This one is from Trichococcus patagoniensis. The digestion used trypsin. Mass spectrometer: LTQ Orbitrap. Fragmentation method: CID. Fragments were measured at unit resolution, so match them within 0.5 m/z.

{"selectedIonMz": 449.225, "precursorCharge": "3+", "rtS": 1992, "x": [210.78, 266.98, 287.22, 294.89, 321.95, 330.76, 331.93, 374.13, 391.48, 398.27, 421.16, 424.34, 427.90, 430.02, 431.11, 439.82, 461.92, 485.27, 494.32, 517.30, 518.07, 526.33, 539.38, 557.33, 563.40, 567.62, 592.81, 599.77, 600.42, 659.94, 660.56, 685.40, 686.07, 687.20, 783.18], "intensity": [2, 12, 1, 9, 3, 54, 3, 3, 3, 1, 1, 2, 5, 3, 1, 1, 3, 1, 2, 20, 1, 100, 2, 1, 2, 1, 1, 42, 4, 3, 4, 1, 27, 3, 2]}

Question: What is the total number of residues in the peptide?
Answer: The peptide is 10 residues long.

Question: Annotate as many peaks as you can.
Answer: 660.56 (y5) | 330.76 (y5^2) | 461.92 (y7^2 +M[+15.9949]D) | 526.33 (y8^2 +E) | 599.77 (y9^2 +F) | 294.89 (b2 +FF) | 686.07 (b5 +EM[+15.9949]D) | 517.30 (y8-18^2) | 266.98 (a2) | 687.20 (b5+i)

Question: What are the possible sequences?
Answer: FFEM[+15.9949]DPLFRK
Confidence: confident
Close rivals: -

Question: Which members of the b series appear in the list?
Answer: b2 and b5.

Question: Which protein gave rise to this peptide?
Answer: 1,4-alpha-glucan branching enzyme GlgB (glgB, A0A2T5IN37), residues 396 to 405.

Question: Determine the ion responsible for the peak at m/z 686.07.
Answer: Ion b5 is the peak at m/z 686.07: the first 5 residues (FFEMD), charge 1+.